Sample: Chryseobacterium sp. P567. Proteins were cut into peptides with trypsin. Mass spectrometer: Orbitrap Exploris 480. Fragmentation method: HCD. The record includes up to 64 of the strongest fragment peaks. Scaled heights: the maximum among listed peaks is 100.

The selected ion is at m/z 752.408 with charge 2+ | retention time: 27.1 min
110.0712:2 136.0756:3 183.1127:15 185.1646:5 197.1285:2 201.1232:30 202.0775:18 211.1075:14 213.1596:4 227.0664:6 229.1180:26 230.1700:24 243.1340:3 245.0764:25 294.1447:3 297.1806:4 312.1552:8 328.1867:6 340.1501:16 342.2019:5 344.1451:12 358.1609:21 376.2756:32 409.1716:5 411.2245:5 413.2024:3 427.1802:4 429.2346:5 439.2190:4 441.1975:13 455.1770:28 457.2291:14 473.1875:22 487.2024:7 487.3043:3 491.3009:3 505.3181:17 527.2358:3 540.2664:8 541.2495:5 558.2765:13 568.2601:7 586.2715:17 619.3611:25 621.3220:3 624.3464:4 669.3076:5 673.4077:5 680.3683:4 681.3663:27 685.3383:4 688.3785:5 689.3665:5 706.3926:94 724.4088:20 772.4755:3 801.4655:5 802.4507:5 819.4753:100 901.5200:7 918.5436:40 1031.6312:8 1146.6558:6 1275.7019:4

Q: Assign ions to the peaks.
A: 376.2756 y1 | 505.3181 y2 | 619.3611 y3 | 706.3926 y4 | 819.4753 y5 | 918.5436 y6 | 1031.6312 y7 | 1146.6558 y8 | 1275.7019 y9 | 229.1180 b2 | 358.1609 b3 | 473.1875 b4 | 586.2715 b5 | 685.3383 b6 | 487.3043 y2-H2O | 688.3785 y4-H2O | 689.3665 y4-NH3 | 801.4655 y5-H2O | 802.4507 y5-NH3 | 901.5200 y6-NH3 | 211.1075 b2-H2O | 340.1501 b3-H2O | 455.1770 b4-H2O | 568.2601 b5-H2O | 201.1232 a2 | 558.2765 a5 | 185.1646 internal LV-CO | 213.1596 internal LV | 227.0664 internal ED-H2O | 245.0764 internal ED | 328.1867 internal DLV | 344.1451 internal VED | 457.2291 internal VEDL | 230.1700 tag ion

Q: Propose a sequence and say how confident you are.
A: EVEDLVISNEK[+229.1629] (high, 99%)

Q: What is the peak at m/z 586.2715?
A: m/z 586.2715 represents b5, namely the first 5 residues (EVEDL), charge 1+.